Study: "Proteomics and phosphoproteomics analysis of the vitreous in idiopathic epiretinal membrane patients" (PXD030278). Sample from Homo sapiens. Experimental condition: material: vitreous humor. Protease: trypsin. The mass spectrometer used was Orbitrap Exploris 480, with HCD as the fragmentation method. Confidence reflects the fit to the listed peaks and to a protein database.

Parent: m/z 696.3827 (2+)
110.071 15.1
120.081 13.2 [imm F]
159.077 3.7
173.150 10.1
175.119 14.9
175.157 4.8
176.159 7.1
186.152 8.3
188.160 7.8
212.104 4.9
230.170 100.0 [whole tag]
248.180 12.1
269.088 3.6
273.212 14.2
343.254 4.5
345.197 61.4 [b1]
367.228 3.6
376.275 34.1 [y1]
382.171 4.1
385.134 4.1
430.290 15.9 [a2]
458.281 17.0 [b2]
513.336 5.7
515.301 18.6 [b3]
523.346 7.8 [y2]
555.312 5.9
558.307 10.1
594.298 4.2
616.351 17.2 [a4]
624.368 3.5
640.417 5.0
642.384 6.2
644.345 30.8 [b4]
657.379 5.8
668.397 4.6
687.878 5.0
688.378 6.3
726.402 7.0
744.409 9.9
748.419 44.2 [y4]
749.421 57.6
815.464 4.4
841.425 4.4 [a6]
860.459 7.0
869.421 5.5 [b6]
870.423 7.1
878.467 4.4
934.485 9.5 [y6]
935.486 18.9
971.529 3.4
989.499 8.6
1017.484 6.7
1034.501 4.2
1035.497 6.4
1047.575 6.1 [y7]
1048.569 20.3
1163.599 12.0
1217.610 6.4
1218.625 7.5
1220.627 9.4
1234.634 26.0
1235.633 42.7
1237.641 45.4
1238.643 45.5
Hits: {"(tmt)-DLGEE(-h2o)NFK(tmt)": "fairly high"}
Modifications: a TMT 6/10/11-plex tag on the N-terminus, dehydration on E5 and a TMT 6/10/11-plex tag on K8
Molecular formula: C57[13C]8H100N12[15N]2O19
Theoretical neutral mass: 1390.7498 Da
Bond coverage: 6 of 7
Observed mass: 1390.751 Da
Stretches of unproven order: E5-N6